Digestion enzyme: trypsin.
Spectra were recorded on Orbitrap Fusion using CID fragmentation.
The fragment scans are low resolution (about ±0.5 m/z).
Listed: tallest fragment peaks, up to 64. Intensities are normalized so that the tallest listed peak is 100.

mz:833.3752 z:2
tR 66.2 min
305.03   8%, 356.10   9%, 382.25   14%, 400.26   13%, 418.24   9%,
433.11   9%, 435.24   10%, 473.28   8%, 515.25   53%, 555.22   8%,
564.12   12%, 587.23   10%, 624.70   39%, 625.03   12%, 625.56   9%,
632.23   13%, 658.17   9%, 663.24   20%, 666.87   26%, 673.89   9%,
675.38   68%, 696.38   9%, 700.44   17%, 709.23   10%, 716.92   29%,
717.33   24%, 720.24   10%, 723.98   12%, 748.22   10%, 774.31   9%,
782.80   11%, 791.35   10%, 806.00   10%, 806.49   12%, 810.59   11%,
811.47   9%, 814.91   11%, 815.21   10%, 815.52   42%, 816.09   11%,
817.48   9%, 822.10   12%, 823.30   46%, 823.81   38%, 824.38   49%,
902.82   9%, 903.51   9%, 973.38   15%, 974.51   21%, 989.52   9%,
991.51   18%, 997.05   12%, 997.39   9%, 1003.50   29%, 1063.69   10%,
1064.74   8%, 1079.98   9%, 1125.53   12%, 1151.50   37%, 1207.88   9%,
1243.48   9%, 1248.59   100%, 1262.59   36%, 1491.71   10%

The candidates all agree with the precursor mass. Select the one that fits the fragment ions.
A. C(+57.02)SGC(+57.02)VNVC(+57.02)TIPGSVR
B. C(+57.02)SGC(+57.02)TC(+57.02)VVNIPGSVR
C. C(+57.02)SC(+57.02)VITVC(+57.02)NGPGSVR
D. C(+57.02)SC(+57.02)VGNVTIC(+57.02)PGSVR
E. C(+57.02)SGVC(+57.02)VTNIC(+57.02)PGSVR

E. How many b and y ions does each candidate match? 7 for A, 6 for B, 6 for C, 8 for D and 14 for E.

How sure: near certain, 99%
Peak identities:
| m/z | ion |
|---|---|
| 418.24 | y4 |
| 515.25 | y5 |
| 675.38 | y6 |
| 1003.50 | y9 |
| 1262.59 | y11 |
| 305.03 | b3 |
| 564.12 | b5 |
| 663.24 | b6 |
| 991.51 | b9 |
| 1151.50 | b10 |
| 1248.59 | b11 |
| 1491.71 | b14 |
| 400.26 | y4-H2O |
| 973.38 | b9-H2O |
| 824.38 | parent-H2O++ |